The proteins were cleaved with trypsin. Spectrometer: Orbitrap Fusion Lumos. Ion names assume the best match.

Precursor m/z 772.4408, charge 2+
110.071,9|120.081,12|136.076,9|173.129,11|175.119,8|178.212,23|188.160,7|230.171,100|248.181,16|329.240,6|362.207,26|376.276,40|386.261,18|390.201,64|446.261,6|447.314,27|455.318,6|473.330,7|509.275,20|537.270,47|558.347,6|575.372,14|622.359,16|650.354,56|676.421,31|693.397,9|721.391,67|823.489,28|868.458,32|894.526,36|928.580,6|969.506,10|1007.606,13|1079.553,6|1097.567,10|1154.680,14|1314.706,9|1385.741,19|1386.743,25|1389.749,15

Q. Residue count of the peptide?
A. Length: 9 residues.

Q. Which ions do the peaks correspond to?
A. 120.081: immonium F, 230.171: tag ion, 362.207: a1, 376.276: y1, 390.201: b1, 447.314: y2, 509.275: a2, 537.270: b2, 558.347: y3-NH3, 575.372: y3, 622.359: a3, 650.354: b3, 676.421: y4, 693.397: a4, 721.391: b4, 823.489: y5, 868.458: b5, 894.526: y6, 969.506: b6, 1007.606: y7, 1079.553: b7-H2O, 1097.567: b7, 1154.680: y8

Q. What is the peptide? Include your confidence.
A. [TMT6plex]-C[Carbamidomethyl]FLAFTQAK[TMT6plex] (99%)

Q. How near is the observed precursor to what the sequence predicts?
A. The error is +2.4 ppm, given a calculated m/z of 772.4390.

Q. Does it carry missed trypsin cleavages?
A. No site was missed.